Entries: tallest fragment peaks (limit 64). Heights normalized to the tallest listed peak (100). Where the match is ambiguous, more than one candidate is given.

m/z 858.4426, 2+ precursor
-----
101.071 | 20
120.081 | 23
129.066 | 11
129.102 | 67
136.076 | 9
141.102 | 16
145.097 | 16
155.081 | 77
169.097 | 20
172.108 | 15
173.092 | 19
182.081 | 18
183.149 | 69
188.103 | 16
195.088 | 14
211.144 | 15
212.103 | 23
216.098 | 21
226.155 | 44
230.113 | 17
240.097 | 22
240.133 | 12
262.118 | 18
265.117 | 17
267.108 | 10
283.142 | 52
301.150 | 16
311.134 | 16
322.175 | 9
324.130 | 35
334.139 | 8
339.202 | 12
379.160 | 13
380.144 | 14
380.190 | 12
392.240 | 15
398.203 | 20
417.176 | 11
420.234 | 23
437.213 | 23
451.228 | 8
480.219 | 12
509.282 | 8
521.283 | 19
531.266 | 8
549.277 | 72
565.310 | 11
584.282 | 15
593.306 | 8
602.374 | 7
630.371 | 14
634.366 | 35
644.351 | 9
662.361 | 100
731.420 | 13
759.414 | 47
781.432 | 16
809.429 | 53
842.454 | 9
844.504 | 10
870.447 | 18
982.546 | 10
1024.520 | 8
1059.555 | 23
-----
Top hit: ATQPIPKGHEIFNTY, probability 0.90
Mods: none | Formula: C79H118N20O23 | Theoretical neutral mass: 1714.8679 Da | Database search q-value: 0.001 | Organism: Homo sapiens
Annotated peaks: 662.361 = internal-PKGHEI, 155.081 = b2-H2O, 549.277 = internal-PKGHE, 283.142 = b3-H2O, 324.130 = internal-GHE, 437.213 = internal-GHEI, 1059.555 = b10, 120.081 = F immonium, 420.234 = internal-PKGH, 101.071 = Q immonium, 398.203 = b4, 173.092 = b2, 182.081 = y1, 265.117 = y2-H2O, 301.150 = b3, 145.097 = a2, 630.371 = internal-PIPKGH, 380.144 = y3-NH3, 379.160 = y3-H2O, 380.190 = b4-H2O, 339.202 = internal-QPI, 136.076 = Y immonium

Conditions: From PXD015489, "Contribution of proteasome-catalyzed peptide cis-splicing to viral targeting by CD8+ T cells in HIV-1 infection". Origin (species): Homo sapiens. Sample conditions: strain: C8166; material: T cell line cells; treatment: uninfected; extract: HLA class I-bound peptides (W6/32 immunoprecipitation). Protease treatment was omitted before the peptides were measured. MS used: Orbitrap Fusion Lumos.